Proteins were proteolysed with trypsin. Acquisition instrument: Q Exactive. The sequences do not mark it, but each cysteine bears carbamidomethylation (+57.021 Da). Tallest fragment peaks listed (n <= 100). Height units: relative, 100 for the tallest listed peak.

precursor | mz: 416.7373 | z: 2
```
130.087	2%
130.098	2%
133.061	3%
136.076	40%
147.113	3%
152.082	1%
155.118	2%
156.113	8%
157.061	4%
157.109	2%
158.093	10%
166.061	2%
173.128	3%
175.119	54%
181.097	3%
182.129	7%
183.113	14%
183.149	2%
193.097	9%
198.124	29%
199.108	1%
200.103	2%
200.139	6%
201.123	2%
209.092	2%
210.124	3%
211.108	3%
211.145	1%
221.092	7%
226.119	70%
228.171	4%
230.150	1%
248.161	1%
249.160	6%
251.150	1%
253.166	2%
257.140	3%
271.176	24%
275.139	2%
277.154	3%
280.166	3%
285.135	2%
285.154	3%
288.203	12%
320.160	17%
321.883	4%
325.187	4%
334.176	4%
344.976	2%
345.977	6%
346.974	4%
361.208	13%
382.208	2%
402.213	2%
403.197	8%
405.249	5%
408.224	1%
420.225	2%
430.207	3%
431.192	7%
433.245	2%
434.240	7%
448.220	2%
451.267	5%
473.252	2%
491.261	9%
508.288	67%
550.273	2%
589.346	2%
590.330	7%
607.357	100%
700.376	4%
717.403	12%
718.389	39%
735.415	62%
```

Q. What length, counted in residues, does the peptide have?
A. Residue count: 7.

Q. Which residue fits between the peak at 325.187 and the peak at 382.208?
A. Observed 57.021, residue mass 57.021, matched to glycine (G).

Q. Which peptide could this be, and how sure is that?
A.
  PQVGYIR (0.99)

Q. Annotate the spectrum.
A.
imm. Y	136.08
y1-H2O+	157.11
y1-NH3+	158.09
y1+	175.12
internal-GY-CO	193.10
a2+	198.12
b2-NH3+	209.09
internal-GY	221.09
b2+	226.12
internal-YI-CO	249.16
y2-NH3+	271.18
internal-YI	277.15
internal-QVG	285.15
y2+	288.20
internal-VGY	320.16
b3+	325.19
internal-GYI	334.18
b4+	382.21
parent-NH3++	408.22
internal-VGYI	433.25
y3-NH3+	434.24
internal-QVGY	448.22
y3+	451.27
y4-NH3+	491.26
y4+	508.29
y5-NH3+	590.33
y5+	607.36
y6-NH3+	718.39
y6+	735.42